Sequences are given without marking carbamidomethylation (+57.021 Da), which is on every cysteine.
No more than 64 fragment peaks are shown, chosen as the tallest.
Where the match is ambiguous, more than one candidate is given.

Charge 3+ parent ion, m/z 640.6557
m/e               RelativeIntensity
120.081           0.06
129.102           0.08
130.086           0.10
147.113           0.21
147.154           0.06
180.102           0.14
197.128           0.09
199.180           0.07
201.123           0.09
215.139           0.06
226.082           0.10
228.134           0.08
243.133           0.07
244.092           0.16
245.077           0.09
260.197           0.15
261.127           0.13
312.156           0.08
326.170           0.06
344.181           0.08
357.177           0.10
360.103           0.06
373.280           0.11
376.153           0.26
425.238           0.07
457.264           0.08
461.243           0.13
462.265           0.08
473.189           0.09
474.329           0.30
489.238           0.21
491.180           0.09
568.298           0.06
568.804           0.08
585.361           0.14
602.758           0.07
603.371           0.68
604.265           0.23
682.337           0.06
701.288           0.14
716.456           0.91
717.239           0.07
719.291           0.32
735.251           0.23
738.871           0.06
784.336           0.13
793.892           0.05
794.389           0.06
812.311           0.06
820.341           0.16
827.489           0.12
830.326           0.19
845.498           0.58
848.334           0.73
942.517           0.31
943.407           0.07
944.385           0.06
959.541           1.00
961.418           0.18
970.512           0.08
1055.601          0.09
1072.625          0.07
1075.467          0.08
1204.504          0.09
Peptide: LM(+15.99)DIDDELNELETLIK
Confidence: 99%
Modifications: oxidation on M2 | Calculated mass: 1918.9445 Da | Cleavages seen: 14 of 15 | Source protein: Structural maintenance of chromosomes protein 2 (SMC2, P38989) | Position in protein: 884-899 | Protein's organism: Saccharomyces cerevisiae | Precursor neutral mass: 1918.945 Da | Stretches of unproven order: L1-M2
Peak assignments: 147.113 y1 +K; 260.197 y2 +I; 373.280 y3 +L; 474.329 y4 +T; 603.371 y5 +E; 716.456 y6 +L; 845.498 y7 +E; 959.541 y8 +N; 1072.625 y9 +L; 261.127 b2 +LM(+15.99); 376.153 b3 +D; 489.238 b4 +I; 604.265 b5 +D; 719.291 b6 +D; 848.334 b7 +E; 961.418 b8 +L; 1075.467 b9 +N; 1204.504 b10 +E; 129.102 y1-H2O; 130.086 y1-NH3; 585.361 y5-H2O; 827.489 y7-H2O; 942.517 y8-NH3; 1055.601 y9-NH3; 197.128 b2-CH4SO; 312.156 b3-CH4SO; 425.238 b4-CH4SO; 701.288 b6-H2O; 784.336 b7-CH4SO; 830.326 b7-H2O; 943.407 b8-H2O; 461.243 a4; 820.341 a7; 215.139 internal-TL; 226.082 internal-NE-H2O; 228.134 internal-LN; 243.133 internal-EL; 244.092 internal-NE; 245.077 internal-DE; 326.170 internal-LET-H2O; 344.181 internal-LET; 357.177 internal-ELN; 360.103 internal-DDE; 457.264 internal-LETL; 473.189 internal-IDDE; 491.180 internal-M(+15.99)DID

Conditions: The material is from Saccharomyces cerevisiae. The sample: material: recombinant full-length Sgo1 with condensin holo-complex; treatment: BS3 crosslinking; extract: gel band, GluC then trypsin digest. enzyme=trypsin. Recorded on Orbitrap Fusion Lumos.